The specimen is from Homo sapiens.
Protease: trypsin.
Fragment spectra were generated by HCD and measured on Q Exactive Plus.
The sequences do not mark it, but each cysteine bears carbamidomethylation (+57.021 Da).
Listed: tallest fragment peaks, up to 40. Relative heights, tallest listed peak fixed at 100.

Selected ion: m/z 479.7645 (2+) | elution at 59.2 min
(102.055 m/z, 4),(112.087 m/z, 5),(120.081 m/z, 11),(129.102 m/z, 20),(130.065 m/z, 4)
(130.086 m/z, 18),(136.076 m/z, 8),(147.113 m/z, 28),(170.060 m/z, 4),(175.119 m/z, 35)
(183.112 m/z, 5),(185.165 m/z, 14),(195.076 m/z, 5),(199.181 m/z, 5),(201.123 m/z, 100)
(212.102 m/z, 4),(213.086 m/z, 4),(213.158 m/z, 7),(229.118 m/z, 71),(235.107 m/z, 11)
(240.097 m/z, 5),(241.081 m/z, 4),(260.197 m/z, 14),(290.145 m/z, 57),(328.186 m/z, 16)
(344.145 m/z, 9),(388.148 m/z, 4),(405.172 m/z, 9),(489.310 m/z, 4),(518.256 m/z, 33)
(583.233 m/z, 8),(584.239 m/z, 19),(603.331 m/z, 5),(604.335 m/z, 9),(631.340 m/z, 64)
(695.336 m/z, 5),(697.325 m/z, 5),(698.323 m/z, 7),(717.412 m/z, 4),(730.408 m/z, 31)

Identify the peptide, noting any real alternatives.
DLVIIDDR, high, 99%

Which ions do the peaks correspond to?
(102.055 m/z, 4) ?,(112.087 m/z, 5) immonium R-17,(120.081 m/z, 11) ?,(129.102 m/z, 20) ?,(130.065 m/z, 4) ?
(130.086 m/z, 18) ?,(136.076 m/z, 8) ?,(147.113 m/z, 28) ?,(170.060 m/z, 4) ?,(175.119 m/z, 35) y1
(183.112 m/z, 5) ?,(185.165 m/z, 14) internal LV-28,(195.076 m/z, 5) ?,(199.181 m/z, 5) ?,(201.123 m/z, 100) a2
(212.102 m/z, 4) ?,(213.086 m/z, 4) ?,(213.158 m/z, 7) internal LV,(229.118 m/z, 71) b2,(235.107 m/z, 11) ?
(240.097 m/z, 5) ?,(241.081 m/z, 4) ?,(260.197 m/z, 14) ?,(290.145 m/z, 57) y2,(328.186 m/z, 16) b3
(344.145 m/z, 9) internal IDD,(388.148 m/z, 4) y3-17,(405.172 m/z, 9) y3,(489.310 m/z, 4) ?,(518.256 m/z, 33) y4
(583.233 m/z, 8) ?,(584.239 m/z, 19) ?,(603.331 m/z, 5) ?,(604.335 m/z, 9) ?,(631.340 m/z, 64) y5
(695.336 m/z, 5) ?,(697.325 m/z, 5) ?,(698.323 m/z, 7) ?,(717.412 m/z, 4) ?,(730.408 m/z, 31) y6

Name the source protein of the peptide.
Polyphosphoinositide phosphatase (FIG4, Q92562), residues 48 to 55.

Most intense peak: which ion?
m/z 201.123 is identified as a2, representing the first 2 residues (DL), charge 1+, minus CO.

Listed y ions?
y1, y2, y3, y4, y5 and y6.